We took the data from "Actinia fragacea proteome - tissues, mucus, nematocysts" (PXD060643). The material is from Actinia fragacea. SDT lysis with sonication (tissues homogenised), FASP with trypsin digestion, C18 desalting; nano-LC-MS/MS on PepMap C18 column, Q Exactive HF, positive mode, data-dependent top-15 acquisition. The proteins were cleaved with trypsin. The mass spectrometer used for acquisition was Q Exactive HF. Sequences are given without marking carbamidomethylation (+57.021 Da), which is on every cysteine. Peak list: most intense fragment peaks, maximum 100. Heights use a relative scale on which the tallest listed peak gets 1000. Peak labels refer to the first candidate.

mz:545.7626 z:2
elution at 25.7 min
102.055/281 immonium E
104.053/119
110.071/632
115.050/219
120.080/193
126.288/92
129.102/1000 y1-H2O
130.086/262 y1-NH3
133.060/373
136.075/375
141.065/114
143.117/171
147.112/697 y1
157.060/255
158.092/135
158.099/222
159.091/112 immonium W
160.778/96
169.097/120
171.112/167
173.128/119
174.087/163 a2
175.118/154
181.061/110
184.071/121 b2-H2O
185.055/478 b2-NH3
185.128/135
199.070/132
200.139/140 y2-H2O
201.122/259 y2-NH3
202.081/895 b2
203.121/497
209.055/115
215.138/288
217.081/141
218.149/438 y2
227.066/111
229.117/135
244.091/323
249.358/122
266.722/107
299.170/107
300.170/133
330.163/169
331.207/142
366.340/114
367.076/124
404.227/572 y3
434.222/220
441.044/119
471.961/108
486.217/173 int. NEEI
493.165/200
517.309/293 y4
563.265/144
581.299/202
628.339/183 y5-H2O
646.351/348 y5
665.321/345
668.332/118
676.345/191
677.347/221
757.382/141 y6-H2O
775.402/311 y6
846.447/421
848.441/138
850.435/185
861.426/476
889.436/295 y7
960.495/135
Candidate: SNNEEIWAK (very strong)
Modifications: none; Formula: C47H71N13O17; Error: +1.4 ppm; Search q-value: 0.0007; Protein match: Alpha-galactosidase (LOC116299921, A0A6P8I8V6); Residues: 329-337